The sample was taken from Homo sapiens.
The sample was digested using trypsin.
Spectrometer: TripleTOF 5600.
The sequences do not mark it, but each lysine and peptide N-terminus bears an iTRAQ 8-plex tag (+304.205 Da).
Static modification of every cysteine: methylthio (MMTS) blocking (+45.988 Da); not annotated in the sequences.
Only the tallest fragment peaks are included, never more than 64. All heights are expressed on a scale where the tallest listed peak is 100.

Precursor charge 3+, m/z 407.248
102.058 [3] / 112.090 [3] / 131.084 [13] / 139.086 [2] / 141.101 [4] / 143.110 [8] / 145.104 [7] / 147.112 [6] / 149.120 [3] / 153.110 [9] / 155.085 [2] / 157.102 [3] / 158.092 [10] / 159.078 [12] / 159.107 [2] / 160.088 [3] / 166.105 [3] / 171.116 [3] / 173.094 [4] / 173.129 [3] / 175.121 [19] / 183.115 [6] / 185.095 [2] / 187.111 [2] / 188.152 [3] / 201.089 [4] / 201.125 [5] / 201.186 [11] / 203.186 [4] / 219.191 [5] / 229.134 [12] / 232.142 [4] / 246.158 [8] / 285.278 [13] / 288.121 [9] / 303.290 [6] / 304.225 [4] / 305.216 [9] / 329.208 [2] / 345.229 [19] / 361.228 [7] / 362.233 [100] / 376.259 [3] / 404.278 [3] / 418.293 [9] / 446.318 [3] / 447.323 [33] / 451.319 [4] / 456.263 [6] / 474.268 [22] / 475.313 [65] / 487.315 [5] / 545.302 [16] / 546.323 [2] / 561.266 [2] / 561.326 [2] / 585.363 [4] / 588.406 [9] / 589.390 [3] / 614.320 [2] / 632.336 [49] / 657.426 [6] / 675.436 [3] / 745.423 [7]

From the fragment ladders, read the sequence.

Precursor record: m/z 407.248 | charge 3+ | neutral mass 1218.722 Da.

The y series goes from the C-terminus, and its starting value is water plus a proton (19.018):
y1 175.121: +156.103 = R
y2 246.158: +71.037 = A
y3 345.229: +99.071 = V
y4 474.268: +129.039 = E
y5 545.302: +71.034 = A
y6 632.336: +87.034 = S
y7 745.423: +113.087 = L/I
MH+ exceeds the last y ion by 474.31, corresponding to tentatively A + V, or G + L/I, after taking off the terminal +304.21, order unknown

b series, read from the N-terminus, beginning at a proton (1.007):
b1 362.233: +361.226 = G with the terminal +304.21
b2 475.313: +113.080 = L/I
b3 588.406: +113.093 = L/I
b4 675.436: +87.030 = S

The peptide comes out as GLLSAEVAR, calculated mass 1218.724 Da. Telling L from I takes more than these masses.

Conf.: confident, 99%
Peak assignments:
b1 362.233
b2 475.313
y6 632.336
a2 447.323
y4 474.268
y3 345.229
y1 175.121
y5 545.302
int SA 159.078
y2-NH3 229.134
y1-NH3 158.092
b3 588.406
int SAE 288.121
tag ion 305.216
y2 246.158
y7 745.423
y4-H2O 456.263
b4-H2O 657.426
int LS-H2O 183.115
int LS 201.125
int AE-CO 173.094
int AE 201.089
int LS-CO 173.129
b4 675.436
y6-H2O 614.320